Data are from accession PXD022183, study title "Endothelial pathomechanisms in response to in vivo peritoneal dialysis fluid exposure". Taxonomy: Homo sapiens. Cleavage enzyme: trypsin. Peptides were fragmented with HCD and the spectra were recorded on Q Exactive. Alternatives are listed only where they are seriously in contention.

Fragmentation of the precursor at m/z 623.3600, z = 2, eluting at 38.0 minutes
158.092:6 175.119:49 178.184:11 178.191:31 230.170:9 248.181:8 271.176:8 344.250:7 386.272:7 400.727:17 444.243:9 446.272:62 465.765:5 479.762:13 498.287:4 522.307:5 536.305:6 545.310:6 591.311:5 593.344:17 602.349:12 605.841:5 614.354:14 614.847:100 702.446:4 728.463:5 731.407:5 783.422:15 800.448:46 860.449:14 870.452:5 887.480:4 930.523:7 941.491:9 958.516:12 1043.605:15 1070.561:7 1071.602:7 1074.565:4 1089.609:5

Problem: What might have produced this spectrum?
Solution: (tmt)-REAVDSALR, probability 0.99

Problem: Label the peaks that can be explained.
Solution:
175.119  y1
446.272  y4
731.407  y7
860.449  y8
386.272  b1
800.448  b5
400.727  b5++
887.480  b6
444.243  b6++
958.516  b7
479.762  b7++
1071.602  b8
536.305  b8++
158.092  y1-NH3
271.176  y2-NH3
498.287  b2-NH3
783.422  b5-NH3
870.452  b6-NH3
941.491  b7-NH3
930.523  a7
1043.605  a8
614.354  p-H2O++
614.847  p-NH3++
230.170  whole tag

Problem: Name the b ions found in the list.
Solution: b1, b5, b6, b7 and b8.

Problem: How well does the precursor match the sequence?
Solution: Calculated m/z 623.3593 implies an error of +1.2 ppm.

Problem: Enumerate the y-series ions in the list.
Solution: y1, y4, y7 and y8.

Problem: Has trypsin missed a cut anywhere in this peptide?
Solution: 1 (after R1).